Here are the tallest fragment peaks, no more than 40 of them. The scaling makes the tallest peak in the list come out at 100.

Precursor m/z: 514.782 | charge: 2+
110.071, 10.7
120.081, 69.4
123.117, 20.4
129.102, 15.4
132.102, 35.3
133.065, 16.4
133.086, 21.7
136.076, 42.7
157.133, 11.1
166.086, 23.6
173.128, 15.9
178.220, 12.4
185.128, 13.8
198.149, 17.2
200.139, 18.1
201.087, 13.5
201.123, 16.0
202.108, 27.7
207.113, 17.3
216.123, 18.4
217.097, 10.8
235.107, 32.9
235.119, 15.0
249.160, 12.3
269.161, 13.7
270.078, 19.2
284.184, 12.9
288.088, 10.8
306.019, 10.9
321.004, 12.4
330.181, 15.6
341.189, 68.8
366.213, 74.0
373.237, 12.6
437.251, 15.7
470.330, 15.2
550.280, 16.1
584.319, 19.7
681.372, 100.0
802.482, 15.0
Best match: FSIPFAPHI [0.99]
PTMs: none; Molecular formula: C52H73N11O11; Explained intensity: 58%; Bond coverage: 7 of 8; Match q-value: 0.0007; Taxon: Homo sapiens; Neutral mass: 1027.549 Da; Order taken from the database: F1-S2
Ions assigned: 110.071: imm. H, 120.081: imm. F, 132.102: y1+, 173.128: SI-CO internal, 201.123: SI internal, 207.113: a2+, 217.097: b2-H2O+, 235.107: b2+, 235.119: PH internal, 269.161: y2+, 330.181: b3-H2O+, 341.189: y6++, 366.213: y3+, 437.251: y4+, 550.280: PFAPH internal, 584.319: y5+, 681.372: y6+

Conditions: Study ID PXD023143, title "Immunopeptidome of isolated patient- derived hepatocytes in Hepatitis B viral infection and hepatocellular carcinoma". Source species: Homo sapiens. Digestion: none; peptides measured without protease treatment. MS instrument: Orbitrap Fusion Lumos | fragmentation: HCD.